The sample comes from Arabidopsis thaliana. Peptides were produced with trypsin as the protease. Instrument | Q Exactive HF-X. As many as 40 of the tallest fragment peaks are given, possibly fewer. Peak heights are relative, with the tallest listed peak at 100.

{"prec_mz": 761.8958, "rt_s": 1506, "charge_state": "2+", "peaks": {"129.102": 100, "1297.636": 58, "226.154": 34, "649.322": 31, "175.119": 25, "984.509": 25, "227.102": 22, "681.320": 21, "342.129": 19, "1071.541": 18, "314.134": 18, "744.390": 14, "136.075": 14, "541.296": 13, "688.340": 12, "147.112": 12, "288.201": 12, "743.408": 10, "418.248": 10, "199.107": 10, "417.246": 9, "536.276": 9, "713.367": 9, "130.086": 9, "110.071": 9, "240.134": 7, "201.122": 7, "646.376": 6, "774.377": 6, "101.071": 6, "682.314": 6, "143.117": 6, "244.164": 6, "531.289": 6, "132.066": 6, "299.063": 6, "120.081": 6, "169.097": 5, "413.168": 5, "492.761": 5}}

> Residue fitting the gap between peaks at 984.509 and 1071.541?
The gap equals 87.032 and corresponds to serine (S), which has a residue mass of 87.032.

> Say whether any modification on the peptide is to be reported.
Negative.

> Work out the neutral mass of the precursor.
1521.777 Da, which is the difference m/z − 1.00728 multiplied by 2.

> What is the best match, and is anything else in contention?
PKPESPINENEIR
Certainty: 0.99

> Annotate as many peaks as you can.
y11 1297.636, b2 226.154, y11^2 649.322, y1 175.119, y8 984.509, internal PE 227.102, y9 1071.541, internal PES 314.134, y2 288.201, internal PE-CO 199.107, y3 417.246, y9^2 536.276, y12^2 713.367, y6 774.377, y4 531.289, y8^2 492.761

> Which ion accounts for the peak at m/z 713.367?
The peak at m/z 713.367 belongs to y12^2, i.e. the last 12 residues (KPESPINENEIR), charge 2+.

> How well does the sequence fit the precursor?
Theoretical m/z 761.8966; mass error -1.1 ppm.